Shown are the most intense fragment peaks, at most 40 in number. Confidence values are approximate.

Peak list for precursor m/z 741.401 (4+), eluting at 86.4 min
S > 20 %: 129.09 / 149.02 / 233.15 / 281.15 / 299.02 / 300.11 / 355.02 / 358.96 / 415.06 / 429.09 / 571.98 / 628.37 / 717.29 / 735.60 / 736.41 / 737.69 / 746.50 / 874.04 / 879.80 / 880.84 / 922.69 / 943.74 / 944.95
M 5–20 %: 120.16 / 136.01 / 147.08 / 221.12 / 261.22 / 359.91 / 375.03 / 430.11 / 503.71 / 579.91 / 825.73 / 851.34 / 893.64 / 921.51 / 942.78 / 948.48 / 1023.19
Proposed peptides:
1. FINLYGLQQQGIFRVPGSQVEVNDIK	90%
Chemical formula: C135H212N36O39
Calculated mass: 2961.5712 Da
Share of listed intensity explained: 27%
Bonds covered: 6 of 25
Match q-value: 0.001
Stretches of unproven order: F1-I2, N3-Q9, I12-V20, E21-I25
Interpreted peaks: y1-H2O at 129.09 | immonium Y at 136.01 | y1 at 147.08 | a2 at 233.15 | b2 at 261.22 | y6^2 at 358.96 | y3 or b3 at 375.03 | y6 at 717.29 | y15^2 at 851.34 | y16^2 at 879.80 | a8 at 921.51 | y17^2 at 943.74

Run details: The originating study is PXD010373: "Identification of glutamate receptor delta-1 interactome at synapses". The sample material stems from Mus musculus. Sample conditions: strain: Swiss; material: brain synaptic membrane fraction; time: postnatal day 15; extract: immunoprecipitation, on-bead tryptic digest. Proteins were digested with trypsin. The instrument in this experiment was Orbitrap Fusion Lumos; ions were fragmented by HCD. Expect fragment mass errors of up to 0.5 m/z.